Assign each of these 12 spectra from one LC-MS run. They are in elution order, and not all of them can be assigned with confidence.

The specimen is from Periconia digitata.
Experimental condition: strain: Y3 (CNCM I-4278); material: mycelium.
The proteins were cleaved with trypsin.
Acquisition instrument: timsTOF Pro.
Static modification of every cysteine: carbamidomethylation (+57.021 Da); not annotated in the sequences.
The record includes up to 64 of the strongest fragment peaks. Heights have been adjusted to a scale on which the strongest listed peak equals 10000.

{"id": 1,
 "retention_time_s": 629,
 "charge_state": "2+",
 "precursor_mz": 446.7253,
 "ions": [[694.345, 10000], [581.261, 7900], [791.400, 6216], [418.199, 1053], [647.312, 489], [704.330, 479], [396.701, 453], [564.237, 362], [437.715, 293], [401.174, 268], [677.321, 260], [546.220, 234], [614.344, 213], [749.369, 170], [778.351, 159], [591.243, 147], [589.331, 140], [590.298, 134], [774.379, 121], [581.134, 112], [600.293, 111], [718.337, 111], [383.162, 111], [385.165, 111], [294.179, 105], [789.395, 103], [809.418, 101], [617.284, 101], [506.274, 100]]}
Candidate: TPLYQDR
Confidence: very strong, 99%
Modifications: none
Formula: C39H61N11O13
Labelled peaks: 294.179 b3-H2O, 401.174 y3-NH3, 418.199 y3, 437.715 precursor-H2O++, 564.237 y4-NH3, 581.261 y4, 617.284 int(PLYQD), 677.321 y5-NH3, 694.345 y5, 718.337 b6, 774.379 y6-NH3, 791.400 y6

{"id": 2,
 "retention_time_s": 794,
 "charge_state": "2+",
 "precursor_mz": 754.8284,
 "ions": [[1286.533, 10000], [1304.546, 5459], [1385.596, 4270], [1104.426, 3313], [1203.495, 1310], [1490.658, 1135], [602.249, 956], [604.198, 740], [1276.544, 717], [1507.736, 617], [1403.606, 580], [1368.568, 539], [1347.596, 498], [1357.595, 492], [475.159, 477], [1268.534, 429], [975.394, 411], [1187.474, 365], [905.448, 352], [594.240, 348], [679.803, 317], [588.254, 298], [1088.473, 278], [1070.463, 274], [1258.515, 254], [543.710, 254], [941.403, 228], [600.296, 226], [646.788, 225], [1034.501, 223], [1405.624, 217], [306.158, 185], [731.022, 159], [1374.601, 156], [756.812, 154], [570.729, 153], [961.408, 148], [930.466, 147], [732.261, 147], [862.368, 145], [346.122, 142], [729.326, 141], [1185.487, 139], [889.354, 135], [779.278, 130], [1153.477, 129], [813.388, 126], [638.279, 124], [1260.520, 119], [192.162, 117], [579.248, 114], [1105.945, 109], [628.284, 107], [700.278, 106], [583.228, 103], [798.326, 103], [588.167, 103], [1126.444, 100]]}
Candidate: DTEEEKENEVTVS
Confidence: very strong, 99%
Modifications: none
Formula: C60H97N15O30
Labelled peaks: 306.158 y3, 346.122 b3, 475.159 b4, 543.710 b9-H2O++, 602.249 b10++, 604.198 b5, 638.279 y11-NH3++, 646.788 y11++, 905.448 y8, 975.394 b8, 1034.501 y9, 1104.426 b9, 1185.487 b10-H2O, 1203.495 b10, 1276.544 a11, 1286.533 b11-H2O, 1304.546 b11, 1385.596 b12-H2O, 1403.606 b12

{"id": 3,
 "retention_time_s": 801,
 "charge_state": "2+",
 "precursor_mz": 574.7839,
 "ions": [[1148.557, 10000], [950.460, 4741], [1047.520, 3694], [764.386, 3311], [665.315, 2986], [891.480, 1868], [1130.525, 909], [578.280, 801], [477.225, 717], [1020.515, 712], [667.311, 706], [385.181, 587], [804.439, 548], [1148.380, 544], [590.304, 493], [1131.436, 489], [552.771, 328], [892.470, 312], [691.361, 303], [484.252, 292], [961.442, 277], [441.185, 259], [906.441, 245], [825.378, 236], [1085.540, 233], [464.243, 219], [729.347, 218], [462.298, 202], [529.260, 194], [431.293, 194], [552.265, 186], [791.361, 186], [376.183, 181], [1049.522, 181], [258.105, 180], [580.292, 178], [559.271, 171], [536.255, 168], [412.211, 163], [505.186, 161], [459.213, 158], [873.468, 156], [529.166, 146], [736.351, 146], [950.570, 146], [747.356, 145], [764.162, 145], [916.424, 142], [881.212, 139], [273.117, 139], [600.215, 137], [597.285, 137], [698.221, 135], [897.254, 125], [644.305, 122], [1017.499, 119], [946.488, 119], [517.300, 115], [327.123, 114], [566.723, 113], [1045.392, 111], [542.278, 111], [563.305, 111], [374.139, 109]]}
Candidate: TPWVSNSTTR
Confidence: very strong, 99%
Modifications: none
Formula: C49H77N15O17
Labelled peaks: 385.181 b3, 464.243 y4, 484.252 b4, 578.280 y5, 665.315 y6, 667.311 b6-H2O, 747.356 y7-NH3, 764.386 y7, 950.460 y8, 1047.520 y9, 1148.557 precursor

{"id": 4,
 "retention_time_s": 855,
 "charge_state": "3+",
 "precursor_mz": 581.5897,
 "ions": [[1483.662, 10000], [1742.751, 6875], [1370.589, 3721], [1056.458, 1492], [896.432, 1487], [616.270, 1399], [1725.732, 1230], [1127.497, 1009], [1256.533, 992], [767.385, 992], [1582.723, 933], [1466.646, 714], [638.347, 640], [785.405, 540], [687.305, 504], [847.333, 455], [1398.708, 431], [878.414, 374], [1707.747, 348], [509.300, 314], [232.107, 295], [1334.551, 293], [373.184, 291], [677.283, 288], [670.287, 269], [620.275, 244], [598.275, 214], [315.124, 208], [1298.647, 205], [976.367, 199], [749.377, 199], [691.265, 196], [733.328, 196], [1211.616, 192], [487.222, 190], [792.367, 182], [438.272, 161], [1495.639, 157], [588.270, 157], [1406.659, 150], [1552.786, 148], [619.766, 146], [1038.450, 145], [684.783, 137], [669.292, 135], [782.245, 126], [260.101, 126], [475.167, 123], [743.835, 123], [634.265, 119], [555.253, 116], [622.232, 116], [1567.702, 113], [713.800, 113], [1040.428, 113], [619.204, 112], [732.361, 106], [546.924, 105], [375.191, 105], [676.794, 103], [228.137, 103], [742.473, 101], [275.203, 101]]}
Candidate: CVLNEACEEEAYKK
Confidence: very strong, 99%
Modifications: only the fixed ones
Formula: C72H115N19O27S2
Labelled peaks: 232.107 a2, 260.101 b2, 275.203 y2, 315.124 int(NEA), 373.184 b3, 375.191 y6-H2O++, 438.272 y3, 487.222 b4, 509.300 y4, 555.253 y9-H2O++, 598.275 b5-H2O, 616.270 b5, 619.766 y10-H2O++, 620.275 y10-NH3++, 638.347 y5, 669.292 b6-H2O, 670.287 b6-NH3, 676.794 y11-H2O++, 677.283 y11-NH3++, 687.305 b6, 733.328 y12-H2O++, 749.377 y6-H2O, 767.385 y6, 847.333 b7, 878.414 y7-H2O, 896.432 y7, 976.367 b8, 1038.450 y8-H2O, 1056.458 y8, 1127.497 y9, 1256.533 y10, 1370.589 y11, 1466.646 y12-NH3, 1483.662 y12, 1582.723 y13, 1742.751 precursor

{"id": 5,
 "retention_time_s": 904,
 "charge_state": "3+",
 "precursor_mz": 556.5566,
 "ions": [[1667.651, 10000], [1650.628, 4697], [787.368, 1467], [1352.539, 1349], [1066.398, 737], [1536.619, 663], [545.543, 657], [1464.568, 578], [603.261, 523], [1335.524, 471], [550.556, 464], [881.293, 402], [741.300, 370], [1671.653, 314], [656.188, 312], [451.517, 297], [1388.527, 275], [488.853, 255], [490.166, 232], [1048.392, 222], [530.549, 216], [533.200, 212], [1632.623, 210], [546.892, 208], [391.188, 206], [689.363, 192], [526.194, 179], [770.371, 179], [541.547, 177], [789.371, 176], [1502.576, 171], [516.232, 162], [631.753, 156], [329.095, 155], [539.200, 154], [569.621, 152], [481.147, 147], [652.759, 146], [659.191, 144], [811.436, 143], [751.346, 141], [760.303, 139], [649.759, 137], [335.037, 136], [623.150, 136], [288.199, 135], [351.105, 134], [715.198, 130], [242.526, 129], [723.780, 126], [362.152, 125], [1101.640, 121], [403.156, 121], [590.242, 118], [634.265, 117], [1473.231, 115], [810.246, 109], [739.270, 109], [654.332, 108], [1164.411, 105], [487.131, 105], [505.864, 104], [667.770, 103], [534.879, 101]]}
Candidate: WESLRDPQPDSER plus an iron(III) ion in place of three protons (+52.911 Da), site not determined
Confidence: strong, 90%
Labelled peaks: 391.188 y3, 403.156 b3, 451.517 y11+++, 550.556 precursor-H2O+++, 654.332 b5-H2O, 656.188 y5, 667.770 y11-H2O++, 741.300 y12++, 787.368 b6, 881.293 y7, 1335.524 y11-NH3, 1352.539 y11, 1464.568 y12-NH3, 1667.651 precursor

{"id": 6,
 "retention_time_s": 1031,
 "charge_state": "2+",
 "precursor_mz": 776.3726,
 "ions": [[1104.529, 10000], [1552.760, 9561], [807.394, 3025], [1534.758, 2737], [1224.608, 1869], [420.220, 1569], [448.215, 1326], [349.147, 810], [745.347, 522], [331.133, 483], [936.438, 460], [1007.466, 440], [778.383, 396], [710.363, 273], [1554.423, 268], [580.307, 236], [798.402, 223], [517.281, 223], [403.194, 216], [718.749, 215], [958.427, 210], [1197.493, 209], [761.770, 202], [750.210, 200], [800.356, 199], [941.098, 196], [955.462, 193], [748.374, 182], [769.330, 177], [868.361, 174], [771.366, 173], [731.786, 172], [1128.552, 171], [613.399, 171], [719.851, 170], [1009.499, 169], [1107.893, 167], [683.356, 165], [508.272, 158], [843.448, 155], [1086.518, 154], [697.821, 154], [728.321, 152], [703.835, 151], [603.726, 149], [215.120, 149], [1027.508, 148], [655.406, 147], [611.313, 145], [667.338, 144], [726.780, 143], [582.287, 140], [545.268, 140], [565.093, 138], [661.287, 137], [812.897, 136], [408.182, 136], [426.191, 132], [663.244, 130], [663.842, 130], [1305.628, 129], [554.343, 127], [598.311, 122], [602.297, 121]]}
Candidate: FSNVPAEPQNYSAK
Confidence: strong, 90%
Modifications: none
Formula: C69H102N18O23
Labelled peaks: 331.133 b3-H2O, 349.147 b3, 420.220 a4, 448.215 b4, 545.268 b5, 582.287 y5, 602.297 y11++, 661.287 int(PQNYSA), 728.321 b7-NH3, 745.347 b7, 807.394 y7, 936.438 y8, 1007.466 y9, 1086.518 y10-H2O, 1104.529 y10

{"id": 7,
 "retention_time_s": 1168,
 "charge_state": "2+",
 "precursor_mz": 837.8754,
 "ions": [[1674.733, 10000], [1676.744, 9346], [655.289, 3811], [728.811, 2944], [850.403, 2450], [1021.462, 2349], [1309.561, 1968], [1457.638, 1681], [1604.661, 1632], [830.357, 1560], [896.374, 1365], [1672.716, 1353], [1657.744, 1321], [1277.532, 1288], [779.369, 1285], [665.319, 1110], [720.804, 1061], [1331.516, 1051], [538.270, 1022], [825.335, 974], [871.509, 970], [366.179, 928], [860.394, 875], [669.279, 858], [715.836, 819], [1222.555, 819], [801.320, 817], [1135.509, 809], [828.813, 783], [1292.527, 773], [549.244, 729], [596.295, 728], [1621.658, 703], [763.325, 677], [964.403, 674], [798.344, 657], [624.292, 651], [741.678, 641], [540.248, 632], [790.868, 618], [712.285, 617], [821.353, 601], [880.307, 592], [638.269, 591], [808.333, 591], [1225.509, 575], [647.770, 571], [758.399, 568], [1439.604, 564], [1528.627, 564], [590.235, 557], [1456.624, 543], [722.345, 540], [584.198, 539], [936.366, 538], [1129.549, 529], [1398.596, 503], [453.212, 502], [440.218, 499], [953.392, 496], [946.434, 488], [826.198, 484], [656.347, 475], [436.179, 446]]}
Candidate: AFFSSNGNAGGGASTAMK
Confidence: very strong, 99%
Modifications: none
Formula: C70H107N21O25S
Labelled peaks: 366.179 b3, 436.179 int(FSSN), 453.212 b4, 540.248 b5, 655.289 y15++, 665.319 y7, 722.345 y8, 728.811 y16++, 779.369 y9, 808.333 b8-NH3, 825.335 b8, 850.403 y10, 896.374 b9, 936.366 b10-NH3, 946.434 y11-H2O, 953.392 b10, 1021.462 y12, 1135.509 y13, 1222.555 y14, 1225.509 b14, 1292.527 y15-NH3, 1309.561 y15, 1439.604 y16-NH3, 1456.624 y16, 1528.627 b17, 1674.733 precursor

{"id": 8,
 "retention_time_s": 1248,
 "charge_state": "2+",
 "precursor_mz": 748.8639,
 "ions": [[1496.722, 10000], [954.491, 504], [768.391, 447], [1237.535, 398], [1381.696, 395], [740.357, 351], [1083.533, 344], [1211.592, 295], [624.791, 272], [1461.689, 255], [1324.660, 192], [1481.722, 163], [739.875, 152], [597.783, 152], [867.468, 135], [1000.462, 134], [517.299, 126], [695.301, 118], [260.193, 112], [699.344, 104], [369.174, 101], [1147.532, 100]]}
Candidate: N[Deamidated]GLQESVHNAADLK
Confidence: very strong, 98%
Modifications: deamidation on N1
Formula: C62H101N19O24
Labelled peaks: 260.193 y2, 517.299 y5, 597.783 y11-NH3++, 740.357 precursor-NH3++, 768.391 y7, 867.468 y8, 954.491 y9, 1083.533 y10, 1211.592 y11, 1237.535 b12, 1324.660 y12, 1381.696 y13, 1496.722 precursor

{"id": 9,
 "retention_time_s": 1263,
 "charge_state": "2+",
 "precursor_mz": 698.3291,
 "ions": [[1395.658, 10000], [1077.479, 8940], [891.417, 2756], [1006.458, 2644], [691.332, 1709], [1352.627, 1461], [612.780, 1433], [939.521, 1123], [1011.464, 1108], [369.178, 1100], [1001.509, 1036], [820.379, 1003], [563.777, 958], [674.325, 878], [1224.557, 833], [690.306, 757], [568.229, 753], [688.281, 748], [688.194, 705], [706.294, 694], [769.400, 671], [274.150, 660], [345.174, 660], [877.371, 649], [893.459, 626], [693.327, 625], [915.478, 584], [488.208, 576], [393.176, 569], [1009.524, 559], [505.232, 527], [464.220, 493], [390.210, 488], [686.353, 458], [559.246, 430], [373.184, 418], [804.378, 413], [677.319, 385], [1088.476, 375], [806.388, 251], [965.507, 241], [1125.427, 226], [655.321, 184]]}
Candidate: [Carbamyl]-KFADAEVQADMK
Confidence: strong, 90%
Modifications: carbamylation on the N-terminus
Formula: C59H94N16O21S
Labelled peaks: 373.184 b3-NH3, 390.210 b3, 393.176 y3, 464.220 y4, 488.208 b4-NH3, 505.232 b4, 559.246 b5-NH3, 612.780 y11++, 674.325 y6-NH3, 688.281 b6-NH3, 691.332 y6, 804.378 b7, 820.379 y7, 891.417 y8, 1006.458 y9, 1077.479 y10, 1224.557 y11

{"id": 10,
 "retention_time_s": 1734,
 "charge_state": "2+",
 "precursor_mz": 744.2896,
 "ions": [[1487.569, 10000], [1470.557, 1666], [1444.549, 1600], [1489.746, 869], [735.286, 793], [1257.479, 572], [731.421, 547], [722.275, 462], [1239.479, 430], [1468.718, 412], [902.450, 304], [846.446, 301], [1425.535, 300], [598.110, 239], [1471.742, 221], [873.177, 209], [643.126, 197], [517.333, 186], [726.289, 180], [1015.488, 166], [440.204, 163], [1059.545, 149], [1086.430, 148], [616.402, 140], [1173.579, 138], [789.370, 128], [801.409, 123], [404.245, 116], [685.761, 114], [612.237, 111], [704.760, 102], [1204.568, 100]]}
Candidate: TEGDDADDVLSGLK and an iron(III) ion in place of three protons (+52.911 Da), position not fixed by the fragments
Confidence: weak, 40%
Labelled peaks: 404.245 y4, 517.333 y5, 616.402 y6, 731.421 y7, 735.286 precursor-H2O++, 846.446 y8, 1015.488 y10-NH3, 1239.479 y12-H2O, 1257.479 y12, 1487.569 precursor

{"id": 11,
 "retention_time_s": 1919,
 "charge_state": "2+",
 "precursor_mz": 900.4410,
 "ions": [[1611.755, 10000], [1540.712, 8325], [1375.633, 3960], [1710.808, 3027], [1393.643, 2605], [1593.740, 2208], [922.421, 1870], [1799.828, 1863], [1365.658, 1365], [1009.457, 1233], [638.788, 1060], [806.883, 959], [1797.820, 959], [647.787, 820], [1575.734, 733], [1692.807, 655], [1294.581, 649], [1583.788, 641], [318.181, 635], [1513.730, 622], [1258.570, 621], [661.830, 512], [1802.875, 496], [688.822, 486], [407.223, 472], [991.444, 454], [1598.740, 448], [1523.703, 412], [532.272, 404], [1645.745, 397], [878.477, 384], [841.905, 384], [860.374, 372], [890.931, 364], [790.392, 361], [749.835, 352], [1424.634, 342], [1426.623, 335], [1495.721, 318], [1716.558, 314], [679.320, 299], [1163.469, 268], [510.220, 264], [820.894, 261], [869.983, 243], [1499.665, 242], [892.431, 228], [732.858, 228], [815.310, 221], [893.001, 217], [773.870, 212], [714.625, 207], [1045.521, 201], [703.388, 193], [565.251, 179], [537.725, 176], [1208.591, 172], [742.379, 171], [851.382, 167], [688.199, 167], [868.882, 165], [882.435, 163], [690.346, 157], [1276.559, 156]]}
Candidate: AIEGGHEEVSPSTVFAVA
Confidence: strong, 85%
Modifications: none
Formula: C79H122N20O28
Labelled peaks: 318.181 int(VFA), 407.223 y4, 532.272 int(PSTVF), 638.788 b13-H2O++, 647.787 b13++, 878.477 y9, 922.421 b9, 991.444 b10-H2O, 1009.457 b10, 1276.559 b13-H2O, 1294.581 b13, 1365.658 a14, 1375.633 b14-H2O, 1393.643 b14, 1540.712 b15, 1593.740 b16-H2O, 1611.755 b16, 1692.807 b17-H2O, 1710.808 b17

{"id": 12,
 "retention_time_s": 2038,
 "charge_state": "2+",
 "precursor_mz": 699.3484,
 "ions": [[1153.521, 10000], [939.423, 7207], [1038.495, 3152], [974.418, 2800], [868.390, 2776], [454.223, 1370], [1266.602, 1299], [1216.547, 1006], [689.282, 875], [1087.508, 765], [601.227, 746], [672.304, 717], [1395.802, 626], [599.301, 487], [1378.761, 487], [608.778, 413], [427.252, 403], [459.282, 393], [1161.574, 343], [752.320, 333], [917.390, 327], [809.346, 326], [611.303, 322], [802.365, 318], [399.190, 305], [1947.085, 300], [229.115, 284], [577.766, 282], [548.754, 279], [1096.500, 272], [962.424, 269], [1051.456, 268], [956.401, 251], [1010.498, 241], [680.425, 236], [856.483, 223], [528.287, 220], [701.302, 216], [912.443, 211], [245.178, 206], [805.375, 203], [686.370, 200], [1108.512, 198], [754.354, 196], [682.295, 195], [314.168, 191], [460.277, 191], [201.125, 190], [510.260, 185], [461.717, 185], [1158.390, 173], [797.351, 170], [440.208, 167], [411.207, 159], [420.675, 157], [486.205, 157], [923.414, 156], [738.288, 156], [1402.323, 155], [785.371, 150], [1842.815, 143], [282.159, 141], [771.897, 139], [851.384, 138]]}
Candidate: SFNHDVPAAVDIL
Confidence: very strong, 99%
Modifications: none
Formula: C63H96N16O20
Labelled peaks: 229.115 int(DI), 454.223 int(PAAVD), 459.282 y4, 486.205 b4, 601.227 b5, 682.295 b6-H2O, 797.351 b7, 868.390 b8, 939.423 b9, 1010.498 a10, 1038.495 b10, 1153.521 b11, 1266.602 b12